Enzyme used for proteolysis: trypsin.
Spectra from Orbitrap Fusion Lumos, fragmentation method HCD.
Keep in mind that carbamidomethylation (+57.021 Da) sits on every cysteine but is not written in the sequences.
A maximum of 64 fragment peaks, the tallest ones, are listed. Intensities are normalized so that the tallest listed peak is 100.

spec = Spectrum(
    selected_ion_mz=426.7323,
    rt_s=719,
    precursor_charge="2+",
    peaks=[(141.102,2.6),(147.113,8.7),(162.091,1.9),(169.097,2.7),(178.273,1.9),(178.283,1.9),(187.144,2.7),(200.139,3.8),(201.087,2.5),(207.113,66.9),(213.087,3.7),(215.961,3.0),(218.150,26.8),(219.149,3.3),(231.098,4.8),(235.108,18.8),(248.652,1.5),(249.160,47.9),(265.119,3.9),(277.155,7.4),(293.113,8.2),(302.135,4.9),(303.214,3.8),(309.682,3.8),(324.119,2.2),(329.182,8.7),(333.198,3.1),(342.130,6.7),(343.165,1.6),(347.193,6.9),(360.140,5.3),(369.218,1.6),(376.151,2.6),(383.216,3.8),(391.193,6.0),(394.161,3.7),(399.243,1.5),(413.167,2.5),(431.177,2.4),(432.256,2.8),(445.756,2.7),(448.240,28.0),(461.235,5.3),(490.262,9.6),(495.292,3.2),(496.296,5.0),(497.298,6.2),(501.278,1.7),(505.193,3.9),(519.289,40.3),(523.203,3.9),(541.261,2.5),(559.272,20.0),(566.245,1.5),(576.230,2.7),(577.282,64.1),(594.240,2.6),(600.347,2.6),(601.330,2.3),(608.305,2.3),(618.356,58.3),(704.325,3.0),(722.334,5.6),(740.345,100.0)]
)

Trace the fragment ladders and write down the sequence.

Precursor m/z 426.7323 at 2+ works out to 851.450 Da neutral mass.

The y series is read from the C-terminus and starts from water plus a proton (19.018):
y1 147.113: +128.095 = K
y2 303.214: +156.101 = R
y3 432.256: +129.042 = E
y4 519.289: +87.033 = S
y5 618.356: +99.067 = V
Remaining mass between the last y ion and MH+: 234.10 = a mass that would fit A + Y, or F + S, or H + P

These steps get as far as (234.10 Da)VSERK, leaving the gaps open.

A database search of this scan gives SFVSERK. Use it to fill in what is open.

The gap of 234.10 is SF, calculated 234.100.
The whole peptide comes to 851.450 Da, against 851.450 measured.

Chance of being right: 99%
Labelled peaks:
147.113 y(1)
303.214 y(2)
432.256 y(3)
519.289 y(4)
618.356 y(5)
309.682 y(5)^2+
383.216 y(6)^2+
235.108 b(2)
501.278 y(4)-18
600.347 y(5)-18
601.330 y(5)-17
207.113 a(2)